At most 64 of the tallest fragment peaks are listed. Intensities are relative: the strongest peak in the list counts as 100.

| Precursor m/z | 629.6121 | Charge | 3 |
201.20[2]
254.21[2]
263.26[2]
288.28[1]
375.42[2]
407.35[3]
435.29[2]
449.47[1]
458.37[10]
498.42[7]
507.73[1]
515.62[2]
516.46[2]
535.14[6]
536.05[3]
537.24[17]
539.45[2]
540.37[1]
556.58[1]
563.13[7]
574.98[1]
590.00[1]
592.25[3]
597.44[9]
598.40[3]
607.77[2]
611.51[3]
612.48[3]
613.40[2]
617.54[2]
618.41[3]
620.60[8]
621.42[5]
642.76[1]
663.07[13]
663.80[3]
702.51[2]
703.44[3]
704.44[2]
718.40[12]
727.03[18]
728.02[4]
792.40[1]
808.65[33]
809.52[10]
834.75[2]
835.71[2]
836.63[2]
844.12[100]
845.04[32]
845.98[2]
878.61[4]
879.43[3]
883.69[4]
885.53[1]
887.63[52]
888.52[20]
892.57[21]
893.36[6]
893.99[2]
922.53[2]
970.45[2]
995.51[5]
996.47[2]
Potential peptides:
1. LSAYQMYDQSEHESAK (confidence 99%)
Modifications: none | Calculated mass: 1885.8152 Da | Intensity explained: 52% | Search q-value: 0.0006 | Precursor neutral mass: 1885.814 Da
Labelled peaks: b3-H2O = 254.21; y8 2+ = 458.37; y10 2+ = 597.44; y11 2+ = 663.07; b12-H2O 2+ or y12-NH3 2+ = 718.40; y12 2+ = 727.03; y13 2+ = 808.65; y14 2+ = 844.12; y15 2+ = 887.63

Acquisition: Organisms in this study: Bathymodiolus thermophilus and Bathymodiolus azoricus. The sample: material: gill tissue. Digest: trypsin. Fragment masses are of low resolution, good to about 0.5 m/z.